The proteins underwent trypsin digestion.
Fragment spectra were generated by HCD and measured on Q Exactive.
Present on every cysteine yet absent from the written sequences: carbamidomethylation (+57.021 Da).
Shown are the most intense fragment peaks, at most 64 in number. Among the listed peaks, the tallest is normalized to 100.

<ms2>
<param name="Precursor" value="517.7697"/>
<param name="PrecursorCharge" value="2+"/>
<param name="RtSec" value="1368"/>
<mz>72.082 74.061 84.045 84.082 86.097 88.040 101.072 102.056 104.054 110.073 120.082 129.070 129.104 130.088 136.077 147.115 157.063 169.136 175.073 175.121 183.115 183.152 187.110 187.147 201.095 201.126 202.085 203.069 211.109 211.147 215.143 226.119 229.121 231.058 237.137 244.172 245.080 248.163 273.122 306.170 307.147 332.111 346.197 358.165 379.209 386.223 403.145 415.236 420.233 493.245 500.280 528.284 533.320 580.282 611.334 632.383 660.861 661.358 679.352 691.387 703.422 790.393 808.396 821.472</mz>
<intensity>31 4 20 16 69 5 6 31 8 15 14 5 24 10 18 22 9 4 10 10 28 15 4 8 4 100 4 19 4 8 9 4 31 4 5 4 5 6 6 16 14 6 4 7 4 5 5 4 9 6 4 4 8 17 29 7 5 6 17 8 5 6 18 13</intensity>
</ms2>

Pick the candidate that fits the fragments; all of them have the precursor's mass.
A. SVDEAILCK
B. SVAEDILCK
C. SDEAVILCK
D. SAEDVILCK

C
b and y ions matched to peaks: 5 for A, 5 for B, 9 for C and 6 for D.

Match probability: 99%
Annotation: 72.082 imm. V, 84.045 imm. E-18, 84.082 imm. K-17, 86.097 imm. L/I, 88.040 imm. D, 102.056 imm. E, 129.104 y1-18, 130.088 y1-17, 147.115 y1, 175.073 a2, 203.069 b2, 307.147 y2, 332.111 b3, 403.145 b4, 420.233 y3, 533.320 y4, 632.383 y5, 703.422 y6